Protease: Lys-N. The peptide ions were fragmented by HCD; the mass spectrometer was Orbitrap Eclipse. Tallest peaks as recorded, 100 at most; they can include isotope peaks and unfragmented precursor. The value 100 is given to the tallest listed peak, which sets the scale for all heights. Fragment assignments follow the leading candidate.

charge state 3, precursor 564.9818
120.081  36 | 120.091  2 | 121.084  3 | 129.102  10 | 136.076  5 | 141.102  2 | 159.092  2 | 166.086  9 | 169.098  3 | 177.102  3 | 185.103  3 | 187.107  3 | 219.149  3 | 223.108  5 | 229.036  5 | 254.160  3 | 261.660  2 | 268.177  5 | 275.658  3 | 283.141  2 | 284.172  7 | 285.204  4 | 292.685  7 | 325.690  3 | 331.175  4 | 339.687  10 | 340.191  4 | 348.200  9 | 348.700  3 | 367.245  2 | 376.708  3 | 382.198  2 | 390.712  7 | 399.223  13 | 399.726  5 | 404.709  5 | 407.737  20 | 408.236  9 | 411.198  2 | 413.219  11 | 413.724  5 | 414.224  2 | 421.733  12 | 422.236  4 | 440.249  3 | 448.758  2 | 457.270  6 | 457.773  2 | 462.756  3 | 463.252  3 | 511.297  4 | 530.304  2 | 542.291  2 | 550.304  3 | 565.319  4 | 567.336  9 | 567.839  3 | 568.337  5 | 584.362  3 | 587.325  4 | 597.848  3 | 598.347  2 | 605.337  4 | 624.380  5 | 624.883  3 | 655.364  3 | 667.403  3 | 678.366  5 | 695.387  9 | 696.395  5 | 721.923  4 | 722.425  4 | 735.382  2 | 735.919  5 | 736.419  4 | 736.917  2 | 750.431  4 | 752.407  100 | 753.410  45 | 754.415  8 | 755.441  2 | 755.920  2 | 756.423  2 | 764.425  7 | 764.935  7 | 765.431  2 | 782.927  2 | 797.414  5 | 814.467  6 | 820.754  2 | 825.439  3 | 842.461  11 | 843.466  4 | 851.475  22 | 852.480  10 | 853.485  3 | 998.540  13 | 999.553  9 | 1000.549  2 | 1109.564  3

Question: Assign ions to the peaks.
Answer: 752.407 [y6] | 753.410 [y6 isotope] | 120.081 [imm F] | 851.475 [y7] | 998.540 [y8] | 421.733 [b7++] | 842.461 [b7] | 413.219 [b7-NH3++] | 852.480 [y7 isotope] | 339.687 [b6-NH3++] | 348.200 [b6++] | 695.387 [b6] | 166.086 [y1] | 567.336 [b5] | 754.415 [y6 2nd isotope] | 284.172 [b5++] | 764.425 [b13++] | 814.467 [a7] | 678.366 [b6-NH3] | 568.337 [b5 isotope] | 136.076 [imm Y] | 413.724 [b7-NH3++ isotope] | 223.108 [y2] | 696.395 [b6 isotope] | 268.177 [b2-NH3] | 735.919 [b12++] | 340.191 [b6-NH3++ isotope] | 587.325 [int. PRLYG] | 843.466 [b7 isotope] | 422.236 [b7++ isotope] | 285.204 [b2] | 736.419 [b12++ isotope] | 348.700 [b6++ isotope] | 597.848 [b10++] | 376.708 [y6++] | 121.084 [imm F isotope] | 462.756 [b8-NH3++] | 169.098 [int. PA] | 655.364 [y5] | 853.485 [y7 2nd isotope] | 667.403 [a6] | 254.160 [int. RP] | 825.439 [b7-NH3] | 550.304 [b5-NH3] | 1109.564 [y9-NH3] | 275.658 [b5-NH3++] | 283.141 [int. PAN] | 755.920 [b13-NH3++] | 598.347 [b10++ isotope] | 530.304 [int. PRLY] | 756.423 [b13-NH3++ isotope] | 735.382 [y6-NH3] | 411.198 [int. PANQ] | 414.224 [b7-NH3++ 2nd isotope] | 141.102 [int. PA-CO] | 367.245 [int. PRL] | 736.917 [b12++ 2nd isotope] | 782.927 [y13++]

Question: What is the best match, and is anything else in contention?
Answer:
* KRPANQFVPRLYGF 0.99